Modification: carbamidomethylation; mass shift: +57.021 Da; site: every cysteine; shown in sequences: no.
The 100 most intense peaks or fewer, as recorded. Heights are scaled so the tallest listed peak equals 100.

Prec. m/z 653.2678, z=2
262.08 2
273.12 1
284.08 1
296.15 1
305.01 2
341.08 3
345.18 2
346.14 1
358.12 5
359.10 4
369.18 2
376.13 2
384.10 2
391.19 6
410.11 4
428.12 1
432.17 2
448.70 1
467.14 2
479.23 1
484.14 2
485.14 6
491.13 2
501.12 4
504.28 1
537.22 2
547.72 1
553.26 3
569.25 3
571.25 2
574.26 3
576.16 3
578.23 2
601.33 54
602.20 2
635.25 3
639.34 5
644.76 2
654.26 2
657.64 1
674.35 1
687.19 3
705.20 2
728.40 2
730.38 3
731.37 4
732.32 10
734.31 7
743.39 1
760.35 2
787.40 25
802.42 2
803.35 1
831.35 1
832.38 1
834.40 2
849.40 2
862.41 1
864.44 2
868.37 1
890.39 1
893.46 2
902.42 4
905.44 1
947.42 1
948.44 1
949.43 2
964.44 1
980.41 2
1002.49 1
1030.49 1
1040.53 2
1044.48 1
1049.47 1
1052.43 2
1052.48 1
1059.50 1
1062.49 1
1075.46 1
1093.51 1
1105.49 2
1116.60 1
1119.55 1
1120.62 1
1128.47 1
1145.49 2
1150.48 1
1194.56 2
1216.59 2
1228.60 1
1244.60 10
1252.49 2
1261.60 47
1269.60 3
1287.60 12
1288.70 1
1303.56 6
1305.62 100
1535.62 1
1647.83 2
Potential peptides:
  CN[-17.0265]TCGEPITDR (prob. 40%)
Ions assigned: 601.33 is y5, 787.40 is y7, 391.19 is y3, 359.10 is b3, 501.12 is b4-18, 730.38 is y6, 687.19 is b6-18, 576.16 is b5, 705.20 is b6, 1145.49 is y10, 947.42 is y8, 1128.47 is y10-17, 504.28 is y4, 273.12 is y2-17

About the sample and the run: The sample was taken from Homo sapiens. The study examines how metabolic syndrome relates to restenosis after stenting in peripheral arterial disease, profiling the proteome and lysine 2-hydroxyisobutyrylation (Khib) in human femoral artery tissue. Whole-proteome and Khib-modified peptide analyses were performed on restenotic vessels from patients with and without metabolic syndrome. The protease here was trypsin. Instrument used: timsTOF Pro. Charge deconvolution was applied to those fragments whose charge was readable.